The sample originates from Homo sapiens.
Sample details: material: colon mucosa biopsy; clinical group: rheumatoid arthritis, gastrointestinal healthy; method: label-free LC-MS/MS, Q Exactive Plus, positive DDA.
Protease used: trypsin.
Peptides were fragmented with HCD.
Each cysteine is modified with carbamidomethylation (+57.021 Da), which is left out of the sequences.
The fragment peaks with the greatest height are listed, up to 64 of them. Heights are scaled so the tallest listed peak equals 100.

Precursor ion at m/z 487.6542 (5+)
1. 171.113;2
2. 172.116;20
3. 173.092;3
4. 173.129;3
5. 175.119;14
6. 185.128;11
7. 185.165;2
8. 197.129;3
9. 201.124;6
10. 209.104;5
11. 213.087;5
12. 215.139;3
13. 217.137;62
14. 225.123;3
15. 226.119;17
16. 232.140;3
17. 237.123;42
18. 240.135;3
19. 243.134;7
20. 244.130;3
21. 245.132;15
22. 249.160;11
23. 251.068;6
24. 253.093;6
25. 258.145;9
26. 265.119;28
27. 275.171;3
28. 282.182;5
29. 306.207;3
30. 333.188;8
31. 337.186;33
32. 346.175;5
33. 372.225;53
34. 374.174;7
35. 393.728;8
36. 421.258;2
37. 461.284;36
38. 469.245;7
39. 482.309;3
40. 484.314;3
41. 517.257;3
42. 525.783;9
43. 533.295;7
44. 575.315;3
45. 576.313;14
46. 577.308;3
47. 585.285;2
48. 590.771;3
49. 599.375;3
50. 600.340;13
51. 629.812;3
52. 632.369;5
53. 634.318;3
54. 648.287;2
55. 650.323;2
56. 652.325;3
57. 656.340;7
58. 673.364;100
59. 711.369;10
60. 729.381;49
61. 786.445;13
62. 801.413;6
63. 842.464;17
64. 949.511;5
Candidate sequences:
1) AIVHDNKDGTYAVTYIPDKTGR (0.99)
Mods: none | Elemental formula: C107H168N30O35 | Theoretical neutral mass: 2433.2288 Da | Precursor mass error: +2.4 ppm | Backbone bonds with an ion: 13 of 21 | Precursor neutral mass: 2433.235 Da
Annotated peaks: {"175.119": "y1", "232.140": "y2", "333.188": "y3", "461.284": "y4", "576.313": "y5", "673.364": "y6", "337.186": "y6^2+", "225.123": "y6^3+", "786.445": "y7", "393.728": "y7^2+", "949.511": "y8", "525.783": "y9^2+", "575.315": "y10^2+", "185.128": "b2", "421.258": "b4", "650.323": "b6", "656.340": "y6-NH3", "517.257": "b10-H2O^2+"}